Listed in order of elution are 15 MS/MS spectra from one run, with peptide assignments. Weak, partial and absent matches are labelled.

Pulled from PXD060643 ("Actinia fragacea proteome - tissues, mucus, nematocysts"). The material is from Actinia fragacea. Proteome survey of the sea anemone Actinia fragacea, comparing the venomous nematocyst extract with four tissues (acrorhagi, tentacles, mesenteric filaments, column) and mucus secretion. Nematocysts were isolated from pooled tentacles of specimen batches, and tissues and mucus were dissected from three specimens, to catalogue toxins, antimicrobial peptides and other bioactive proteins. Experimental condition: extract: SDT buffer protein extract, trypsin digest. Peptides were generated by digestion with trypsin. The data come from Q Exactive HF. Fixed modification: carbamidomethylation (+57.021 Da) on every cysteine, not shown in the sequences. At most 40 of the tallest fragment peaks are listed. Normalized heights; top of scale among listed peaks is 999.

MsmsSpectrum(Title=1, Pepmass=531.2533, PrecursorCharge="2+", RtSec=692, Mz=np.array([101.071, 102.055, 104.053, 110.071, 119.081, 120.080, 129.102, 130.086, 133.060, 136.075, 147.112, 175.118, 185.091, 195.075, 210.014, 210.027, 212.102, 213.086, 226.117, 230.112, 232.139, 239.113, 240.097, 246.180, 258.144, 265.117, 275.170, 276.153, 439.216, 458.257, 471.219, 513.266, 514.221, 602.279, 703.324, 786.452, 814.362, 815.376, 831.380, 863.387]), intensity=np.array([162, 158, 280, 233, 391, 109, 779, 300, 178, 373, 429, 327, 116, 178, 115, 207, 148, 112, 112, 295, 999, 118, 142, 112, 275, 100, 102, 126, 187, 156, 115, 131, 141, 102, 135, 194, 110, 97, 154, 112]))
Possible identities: {"TQQTYYEK with an M+1 precursor": "99%"}
Elemental formula: C47H69N11O17
Share of listed intensity explained: 46%
Bond coverage: 6 of 7
Order not shown by the fragments: T1-Q2
Labelled peaks:
| m/z | ion |
|---|---|
| 101.071 | immonium Q |
| 102.055 | immonium E |
| 129.102 | y1-H2O |
| 130.086 | y1-NH3 |
| 136.075 | immonium Y |
| 147.112 | y1 |
| 212.102 | b2-H2O |
| 213.086 | b2-NH3 |
| 230.112 | b2 |
| 258.144 | y2-H2O |
| 276.153 | y2 |
| 439.216 | y3 |
| 471.219 | y7-H2O²⁺ |
| 602.279 | y4 |
| 703.324 | y5 |
| 814.362 | y6-NH3 |
| 831.380 | y6 |

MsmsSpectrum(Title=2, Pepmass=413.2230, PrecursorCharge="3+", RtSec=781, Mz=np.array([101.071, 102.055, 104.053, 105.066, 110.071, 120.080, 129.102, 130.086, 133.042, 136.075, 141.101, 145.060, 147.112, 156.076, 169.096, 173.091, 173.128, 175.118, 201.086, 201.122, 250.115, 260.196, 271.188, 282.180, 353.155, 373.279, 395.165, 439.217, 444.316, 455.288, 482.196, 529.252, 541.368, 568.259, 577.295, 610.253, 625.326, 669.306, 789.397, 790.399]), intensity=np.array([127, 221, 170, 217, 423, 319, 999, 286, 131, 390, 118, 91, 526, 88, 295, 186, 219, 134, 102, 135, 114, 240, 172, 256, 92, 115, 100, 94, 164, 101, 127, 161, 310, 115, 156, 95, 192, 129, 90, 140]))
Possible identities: {"SQHEQSPAIIK": "99%"}
Elemental formula: C53H88N16O18
Precursor error: +0.7 ppm
Share of listed intensity explained: 52%
Bond coverage: 8 of 10
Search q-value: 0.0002
Specificity: one end was not made by the enzyme
Order not shown by the fragments: S1-H3
Labelled peaks:
| m/z | ion |
|---|---|
| 101.071 | immonium Q |
| 102.055 | immonium E |
| 110.071 | immonium H |
| 129.102 | y1-H2O |
| 130.086 | y1-NH3 |
| 147.112 | y1 |
| 260.196 | y2 |
| 271.188 | y5²⁺ |
| 282.180 | internal-PAI |
| 353.155 | b3 |
| 373.279 | y3 |
| 395.165 | internal-QHE |
| 444.316 | y4 |
| 482.196 | b4 |
| 541.368 | y5 |
| 610.253 | b5 |

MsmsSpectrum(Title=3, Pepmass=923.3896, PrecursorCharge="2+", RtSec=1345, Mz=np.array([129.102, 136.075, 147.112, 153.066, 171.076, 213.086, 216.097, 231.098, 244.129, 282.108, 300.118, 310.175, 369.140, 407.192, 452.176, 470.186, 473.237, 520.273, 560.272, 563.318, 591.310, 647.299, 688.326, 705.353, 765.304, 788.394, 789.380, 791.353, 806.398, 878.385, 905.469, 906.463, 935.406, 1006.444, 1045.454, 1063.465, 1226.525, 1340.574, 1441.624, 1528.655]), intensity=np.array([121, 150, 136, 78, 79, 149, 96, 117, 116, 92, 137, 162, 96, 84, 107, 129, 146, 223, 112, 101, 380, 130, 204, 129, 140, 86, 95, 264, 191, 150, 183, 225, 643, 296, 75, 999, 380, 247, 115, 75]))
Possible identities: {"ETSSTNYGAGSGSSSYYK": "99%"}
Elemental formula: C77H112N20O33
Precursor error: -2.9 ppm
Share of listed intensity explained: 65%
Bond coverage: 15 of 17
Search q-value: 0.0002
Specificity: one end was not made by the enzyme
Order not shown by the fragments: E1-T2, G12-S13
Labelled peaks:
| m/z | ion |
|---|---|
| 129.102 | y1-H2O |
| 136.075 | immonium Y |
| 147.112 | y1 |
| 213.086 | b2-H2O |
| 216.097 | internal-TN |
| 231.098 | b2 |
| 300.118 | b3-H2O |
| 310.175 | y2 |
| 473.237 | y3 |
| 560.272 | y4 |
| 647.299 | y5 |
| 765.304 | b7-H2O |
| 791.353 | y7 |
| 878.385 | y8 |
| 935.406 | y9 |
| 1006.444 | y10 |
| 1045.454 | y11-H2O |
| 1063.465 | y11 |
| 1226.525 | y12 |
| 1340.574 | y13 |
| 1441.624 | y14 |
| 1528.655 | y15 |

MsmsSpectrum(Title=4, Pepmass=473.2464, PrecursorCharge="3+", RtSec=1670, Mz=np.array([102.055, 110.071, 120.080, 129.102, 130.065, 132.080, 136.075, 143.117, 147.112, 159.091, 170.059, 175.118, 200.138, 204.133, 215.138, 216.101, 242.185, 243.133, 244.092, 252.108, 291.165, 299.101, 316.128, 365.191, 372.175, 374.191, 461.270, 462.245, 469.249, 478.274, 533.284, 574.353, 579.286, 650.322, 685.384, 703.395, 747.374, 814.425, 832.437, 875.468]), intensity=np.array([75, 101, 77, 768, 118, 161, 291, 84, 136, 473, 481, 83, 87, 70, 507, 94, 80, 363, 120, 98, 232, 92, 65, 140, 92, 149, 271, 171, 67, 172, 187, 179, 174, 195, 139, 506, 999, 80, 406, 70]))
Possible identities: {"HNLIYGGQAGMVR with an M+2 precursor": "85%", "another sequence or form": "15%"}
Elemental formula: C61H98N20O17S
Share of listed intensity explained: 14%
Bond coverage: 6 of 12
Order not shown by the fragments: H1-N2, Y5-Q8, G10-V12
Labelled peaks:
| m/z | ion |
|---|---|
| 110.071 | immonium H |
| 136.075 | immonium Y |
| 175.118 | y1 |
| 252.108 | b2 |
| 365.191 | b3 |
| 462.245 | y4 |
| 478.274 | b4 |
| 533.284 | y5 |

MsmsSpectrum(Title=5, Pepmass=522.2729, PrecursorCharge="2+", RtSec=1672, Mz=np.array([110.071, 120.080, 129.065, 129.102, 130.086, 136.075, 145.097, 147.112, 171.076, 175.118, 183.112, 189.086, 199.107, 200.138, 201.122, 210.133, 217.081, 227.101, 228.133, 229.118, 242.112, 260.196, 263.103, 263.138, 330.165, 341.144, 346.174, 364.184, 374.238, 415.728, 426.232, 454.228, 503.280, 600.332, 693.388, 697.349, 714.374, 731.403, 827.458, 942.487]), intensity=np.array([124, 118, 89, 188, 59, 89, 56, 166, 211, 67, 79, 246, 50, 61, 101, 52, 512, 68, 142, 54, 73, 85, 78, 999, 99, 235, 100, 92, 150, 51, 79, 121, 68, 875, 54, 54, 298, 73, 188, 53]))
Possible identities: not identified

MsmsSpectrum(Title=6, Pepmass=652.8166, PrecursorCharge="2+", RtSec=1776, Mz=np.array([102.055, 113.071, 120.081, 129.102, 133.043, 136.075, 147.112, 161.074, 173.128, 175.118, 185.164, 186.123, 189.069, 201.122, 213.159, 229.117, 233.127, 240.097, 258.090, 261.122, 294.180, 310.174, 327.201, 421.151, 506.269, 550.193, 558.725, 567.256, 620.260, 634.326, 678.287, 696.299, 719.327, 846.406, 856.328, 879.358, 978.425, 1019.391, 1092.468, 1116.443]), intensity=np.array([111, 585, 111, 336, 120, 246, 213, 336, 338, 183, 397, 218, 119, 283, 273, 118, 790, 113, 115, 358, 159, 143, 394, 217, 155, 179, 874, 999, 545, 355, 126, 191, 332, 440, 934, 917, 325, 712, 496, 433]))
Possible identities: {"VLNVCVGESGDR": "99%"}
Elemental formula: C52H89N17O20S
Precursor error: -0.3 ppm
Share of listed intensity explained: 30%
Bond coverage: 6 of 11
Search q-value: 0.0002
Specificity: one end was not made by the enzyme
Order not shown by the fragments: V1-L2, G7-D11
Labelled peaks:
| m/z | ion |
|---|---|
| 102.055 | immonium E |
| 133.043 | immonium C(cam) |
| 175.118 | y1 |
| 185.164 | a2 |
| 213.159 | b2 |
| 310.174 | b3-NH3 |
| 327.201 | b3 |
| 620.260 | y6 |
| 719.327 | y7 |
| 879.358 | y8 |
| 978.425 | y9 |
| 1092.468 | y10 |

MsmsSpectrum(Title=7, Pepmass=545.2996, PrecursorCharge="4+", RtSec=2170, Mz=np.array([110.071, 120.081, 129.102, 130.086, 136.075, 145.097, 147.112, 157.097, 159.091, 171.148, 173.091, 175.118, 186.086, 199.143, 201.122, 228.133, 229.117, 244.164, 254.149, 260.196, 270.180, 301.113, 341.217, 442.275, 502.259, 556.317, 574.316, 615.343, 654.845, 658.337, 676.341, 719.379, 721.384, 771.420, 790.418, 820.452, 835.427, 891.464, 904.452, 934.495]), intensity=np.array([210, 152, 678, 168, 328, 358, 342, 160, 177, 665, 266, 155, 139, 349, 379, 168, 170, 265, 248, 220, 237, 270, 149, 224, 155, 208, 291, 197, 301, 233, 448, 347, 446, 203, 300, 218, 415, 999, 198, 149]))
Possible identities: {"TALKDELVASQHEQSPAIIK": "90%"}
Elemental formula: C95H160N26O32
Precursor error: +0.0 ppm
Share of listed intensity explained: 26%
Bond coverage: 6 of 19
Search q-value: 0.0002
Specificity: one end was not made by the enzyme
Order not shown by the fragments: T1-A2, L3-E6, A9-I18
Labelled peaks:
| m/z | ion |
|---|---|
| 110.071 | immonium H |
| 129.102 | y1-H2O |
| 130.086 | y1-NH3 |
| 145.097 | a2 |
| 147.112 | y1 |
| 173.091 | b2 |
| 260.196 | y2 |
| 654.845 | y12²⁺ |
| 658.337 | b6 |
| 771.420 | b7 |

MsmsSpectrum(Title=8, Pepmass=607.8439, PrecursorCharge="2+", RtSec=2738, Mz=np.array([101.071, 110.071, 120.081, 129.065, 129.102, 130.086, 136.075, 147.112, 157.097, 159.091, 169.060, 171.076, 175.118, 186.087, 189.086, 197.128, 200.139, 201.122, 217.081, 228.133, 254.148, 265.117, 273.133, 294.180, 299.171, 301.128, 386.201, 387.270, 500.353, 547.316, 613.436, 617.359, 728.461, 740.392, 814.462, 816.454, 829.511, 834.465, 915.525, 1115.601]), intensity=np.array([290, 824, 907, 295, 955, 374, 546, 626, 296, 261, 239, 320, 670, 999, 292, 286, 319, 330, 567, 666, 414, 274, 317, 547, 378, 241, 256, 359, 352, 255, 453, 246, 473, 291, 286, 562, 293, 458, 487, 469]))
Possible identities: {"VGDNTDLIVIR": "99%"}
Elemental formula: C52H91N15O18
Precursor error: +5.4 ppm
Share of listed intensity explained: 25%
Bond coverage: 8 of 10
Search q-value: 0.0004
Specificity: one end was not made by the enzyme
Order not shown by the fragments: D3-N4, V9-I10
Labelled peaks:
| m/z | ion |
|---|---|
| 129.102 | a2 |
| 157.097 | b2 |
| 175.118 | y1 |
| 387.270 | y3 |
| 500.353 | y4 |
| 613.436 | y5 |
| 728.461 | y6 |
| 829.511 | y7 |
| 1115.601 | y10 |

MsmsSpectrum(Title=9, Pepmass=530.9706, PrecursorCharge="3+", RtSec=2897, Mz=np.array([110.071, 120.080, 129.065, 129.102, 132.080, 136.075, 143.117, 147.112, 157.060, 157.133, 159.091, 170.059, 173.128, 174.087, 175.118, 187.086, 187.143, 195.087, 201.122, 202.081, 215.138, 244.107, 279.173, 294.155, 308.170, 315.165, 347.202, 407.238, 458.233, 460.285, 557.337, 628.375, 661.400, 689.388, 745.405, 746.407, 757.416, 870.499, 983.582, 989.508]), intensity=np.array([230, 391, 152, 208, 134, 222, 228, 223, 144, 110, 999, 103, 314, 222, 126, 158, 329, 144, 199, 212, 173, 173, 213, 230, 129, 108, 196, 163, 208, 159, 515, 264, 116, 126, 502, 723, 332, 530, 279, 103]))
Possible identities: unidentified

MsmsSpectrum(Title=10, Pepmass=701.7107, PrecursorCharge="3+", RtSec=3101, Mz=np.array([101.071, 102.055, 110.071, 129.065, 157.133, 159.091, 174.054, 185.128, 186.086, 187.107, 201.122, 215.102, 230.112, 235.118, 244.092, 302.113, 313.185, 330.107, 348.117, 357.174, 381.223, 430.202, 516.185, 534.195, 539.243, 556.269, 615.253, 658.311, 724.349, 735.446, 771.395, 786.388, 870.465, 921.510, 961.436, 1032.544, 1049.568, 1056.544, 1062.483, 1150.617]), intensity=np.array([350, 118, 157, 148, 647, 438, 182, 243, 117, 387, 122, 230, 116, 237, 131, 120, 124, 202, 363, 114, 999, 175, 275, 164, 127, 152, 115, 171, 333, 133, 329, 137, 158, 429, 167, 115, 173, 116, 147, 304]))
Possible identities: {"AIQNELANVTQGEIQIPHK": "90%"}
Elemental formula: C91H151N27O30
Precursor error: -0.8 ppm
Share of listed intensity explained: 45%
Bond coverage: 8 of 18
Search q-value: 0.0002
Specificity: one end was not made by the enzyme
Order not shown by the fragments: A1-I2, N4-E5, L6-V9, G12-E13, I14-I16, P17-K19
Labelled peaks:
| m/z | ion |
|---|---|
| 101.071 | immonium Q |
| 102.055 | immonium E |
| 110.071 | immonium H |
| 157.133 | a2 |
| 185.128 | b2 |
| 313.185 | b3 |
| 357.174 | internal-NEL |
| 381.223 | y3 |
| 539.243 | b5-NH3 |
| 556.269 | b5 |
| 735.446 | y6 |
| 921.510 | y8 |
| 1032.544 | y9-NH3 |
| 1049.568 | y9 |
| 1150.617 | y10 |

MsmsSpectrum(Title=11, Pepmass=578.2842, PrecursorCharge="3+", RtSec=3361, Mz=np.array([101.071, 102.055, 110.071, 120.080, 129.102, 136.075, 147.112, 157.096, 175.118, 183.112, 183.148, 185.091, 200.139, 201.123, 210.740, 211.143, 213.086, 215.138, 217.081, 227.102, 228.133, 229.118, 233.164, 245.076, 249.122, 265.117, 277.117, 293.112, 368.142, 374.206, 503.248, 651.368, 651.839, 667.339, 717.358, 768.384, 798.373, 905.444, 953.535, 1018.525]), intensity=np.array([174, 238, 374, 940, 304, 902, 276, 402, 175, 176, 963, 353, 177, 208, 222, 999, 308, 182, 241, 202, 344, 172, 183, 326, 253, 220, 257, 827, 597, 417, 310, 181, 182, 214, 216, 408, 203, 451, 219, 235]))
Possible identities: {"SPDMGNILHTYESLR": "99%"}
Elemental formula: C74H117N21O25S
Precursor error: +3.3 ppm
Share of listed intensity explained: 30%
Bond coverage: 8 of 14
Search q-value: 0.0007
Specificity: one end was not made by the enzyme
Order not shown by the fragments: S1-P2, G5-I7, Y11-L14
Labelled peaks:
| m/z | ion |
|---|---|
| 102.055 | immonium E |
| 110.071 | immonium H |
| 136.075 | immonium Y |
| 157.096 | a2 |
| 175.118 | y1 |
| 185.091 | b2 |
| 651.839 | y11²⁺ |
| 667.339 | y5 |
| 717.358 | y12²⁺ |
| 768.384 | y6 |
| 905.444 | y7 |
| 1018.525 | y8 |

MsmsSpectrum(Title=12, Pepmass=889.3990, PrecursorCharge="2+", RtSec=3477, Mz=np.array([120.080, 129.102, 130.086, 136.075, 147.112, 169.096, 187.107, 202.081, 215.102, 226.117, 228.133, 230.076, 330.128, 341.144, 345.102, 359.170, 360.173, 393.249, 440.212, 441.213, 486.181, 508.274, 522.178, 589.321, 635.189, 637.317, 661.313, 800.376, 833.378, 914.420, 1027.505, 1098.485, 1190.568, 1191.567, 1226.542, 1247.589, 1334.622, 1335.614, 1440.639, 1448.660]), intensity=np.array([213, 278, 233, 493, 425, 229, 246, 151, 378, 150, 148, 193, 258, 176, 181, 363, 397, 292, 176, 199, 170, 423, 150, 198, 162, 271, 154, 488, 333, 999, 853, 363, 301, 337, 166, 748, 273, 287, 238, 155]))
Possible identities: {"VDDNSGYINYEDFVK": "99%"}
Elemental formula: C79H112N18O29
Precursor error: -0.5 ppm
Share of listed intensity explained: 72%
Bond coverage: 12 of 14
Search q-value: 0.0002
Specificity: one end was not made by the enzyme
Order not shown by the fragments: V1-D2, F13-V14
Labelled peaks:
| m/z | ion |
|---|---|
| 120.080 | immonium F |
| 129.102 | y1-H2O |
| 130.086 | y1-NH3 |
| 136.075 | immonium Y |
| 147.112 | y1 |
| 187.107 | a2 |
| 202.081 | internal-NS |
| 215.102 | b2 |
| 228.133 | internal-IN |
| 230.076 | internal-DN |
| 330.128 | b3 |
| 345.102 | internal-DDN |
| 393.249 | y3 |
| 508.274 | y4 |
| 522.178 | internal-NYED |
| 637.317 | y5 |
| 800.376 | y6 |
| 914.420 | y7 |
| 1027.505 | y8 |
| 1190.568 | y9 |
| 1191.567 | y9 isotope |
| 1247.589 | y10 |
| 1334.622 | y11 |
| 1335.614 | y11 isotope |
| 1448.660 | y12 |

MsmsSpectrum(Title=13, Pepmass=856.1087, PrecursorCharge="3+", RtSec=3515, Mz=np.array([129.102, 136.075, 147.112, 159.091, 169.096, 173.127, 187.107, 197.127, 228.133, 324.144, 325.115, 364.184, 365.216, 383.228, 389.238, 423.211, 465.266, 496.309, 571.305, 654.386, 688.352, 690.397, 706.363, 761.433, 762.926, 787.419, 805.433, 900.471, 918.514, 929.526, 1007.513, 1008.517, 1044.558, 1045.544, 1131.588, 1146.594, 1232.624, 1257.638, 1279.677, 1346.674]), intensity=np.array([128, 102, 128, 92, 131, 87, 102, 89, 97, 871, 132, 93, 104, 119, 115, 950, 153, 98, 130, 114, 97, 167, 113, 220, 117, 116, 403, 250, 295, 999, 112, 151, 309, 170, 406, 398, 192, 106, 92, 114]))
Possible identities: {"WHVPVSVITSNNTSDPAASTLLEK": "99%"}
Elemental formula: C113H180N30O38
Precursor error: -1.3 ppm
Share of listed intensity explained: 74%
Bond coverage: 14 of 23
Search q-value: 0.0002
Specificity: one end was not made by the enzyme
Order not shown by the fragments: W1-H2, P4-S6, T9-N11, P16-A17, S19-L21, L22-E23
Labelled peaks:
| m/z | ion |
|---|---|
| 129.102 | y1-H2O |
| 147.112 | y1 |
| 159.091 | immonium W |
| 169.096 | internal-PA |
| 187.107 | internal-VS |
| 197.127 | internal-VP |
| 324.144 | b2 |
| 383.228 | internal-VPVS |
| 389.238 | y3 |
| 423.211 | b3 |
| 465.266 | y9²⁺ |
| 496.309 | internal-PVSVI |
| 688.352 | b6-H2O |
| 690.397 | y6 |
| 706.363 | b6 |
| 761.433 | y7 |
| 787.419 | b7-H2O |
| 805.433 | b7 |
| 918.514 | b8 |
| 929.526 | y9 |
| 1044.558 | y10 |
| 1131.588 | y11 |
| 1232.624 | y12 |
| 1346.674 | y13 |

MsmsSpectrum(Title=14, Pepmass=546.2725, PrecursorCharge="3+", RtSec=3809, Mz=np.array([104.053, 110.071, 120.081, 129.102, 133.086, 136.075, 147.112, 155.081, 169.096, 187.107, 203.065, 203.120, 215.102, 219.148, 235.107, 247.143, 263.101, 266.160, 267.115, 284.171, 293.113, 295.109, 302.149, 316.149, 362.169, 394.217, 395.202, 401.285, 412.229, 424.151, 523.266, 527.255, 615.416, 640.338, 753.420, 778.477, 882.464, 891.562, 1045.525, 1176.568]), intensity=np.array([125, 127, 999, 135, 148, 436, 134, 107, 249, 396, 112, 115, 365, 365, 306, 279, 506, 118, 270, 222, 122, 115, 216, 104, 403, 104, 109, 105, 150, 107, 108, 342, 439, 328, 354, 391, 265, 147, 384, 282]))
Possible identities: {"VDFVMYELLDQHK": "99%"}
Elemental formula: C75H113N17O22S
Precursor error: -0.6 ppm
Share of listed intensity explained: 79%
Bond coverage: 11 of 12
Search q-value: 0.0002
Specificity: one end was not made by the enzyme
Order not shown by the fragments: V1-D2
Labelled peaks:
| m/z | ion |
|---|---|
| 104.053 | immonium M |
| 110.071 | immonium H |
| 120.081 | immonium F |
| 129.102 | y1-H2O |
| 136.075 | immonium Y |
| 147.112 | y1 |
| 187.107 | a2 |
| 215.102 | b2 |
| 219.148 | internal-FV-CO |
| 235.107 | internal-DF-CO |
| 247.143 | internal-FV |
| 263.101 | internal-DF |
| 266.160 | y2-H2O |
| 267.115 | internal-MY-CO |
| 284.171 | y2 |
| 293.113 | internal-YE |
| 295.109 | internal-MY |
| 362.169 | b3 |
| 394.217 | y3-H2O |
| 395.202 | y3-NH3 |
| 412.229 | y3 |
| 424.151 | internal-MYE |
| 523.266 | y8²⁺ |
| 527.255 | y4 |
| 640.338 | y5 |
| 753.420 | y6 |
| 882.464 | y7 |
| 1045.525 | y8 |
| 1176.568 | y9 |

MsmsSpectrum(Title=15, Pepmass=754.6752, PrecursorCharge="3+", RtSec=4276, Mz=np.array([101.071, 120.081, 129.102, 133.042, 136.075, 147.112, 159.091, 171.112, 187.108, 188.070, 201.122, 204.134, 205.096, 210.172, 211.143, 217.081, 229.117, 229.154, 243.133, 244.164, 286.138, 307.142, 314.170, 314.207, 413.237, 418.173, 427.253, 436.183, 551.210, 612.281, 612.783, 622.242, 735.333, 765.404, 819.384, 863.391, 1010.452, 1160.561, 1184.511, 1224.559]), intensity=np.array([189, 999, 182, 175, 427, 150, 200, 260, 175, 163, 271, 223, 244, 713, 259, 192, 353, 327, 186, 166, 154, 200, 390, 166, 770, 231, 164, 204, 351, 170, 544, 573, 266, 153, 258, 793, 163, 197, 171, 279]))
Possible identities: {"VEGYLEQVCSSFGALADECK": "99%"}
Elemental formula: C96H148N24O35S2
Precursor error: +2.5 ppm
Share of listed intensity explained: 54%
Bond coverage: 12 of 19
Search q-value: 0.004
Specificity: one end was not made by the enzyme
Order not shown by the fragments: V1-E2, Y4-Q7, V8-C9, G13-A14
Labelled peaks:
| m/z | ion |
|---|---|
| 101.071 | immonium Q |
| 120.081 | immonium F |
| 129.102 | y1-H2O |
| 133.042 | immonium C(cam) |
| 136.075 | immonium Y |
| 147.112 | y1 |
| 201.122 | a2 |
| 205.096 | internal-FG |
| 229.117 | b2 |
| 243.133 | internal-LE |
| 286.138 | b3 |
| 307.142 | y2 |
| 418.173 | y3-H2O |
| 436.183 | y3 |
| 551.210 | y4 |
| 622.242 | y5 |
| 735.333 | y6 |
| 819.384 | b7 |
| 863.391 | y8 |
| 1010.452 | y9 |
| 1184.511 | y11 |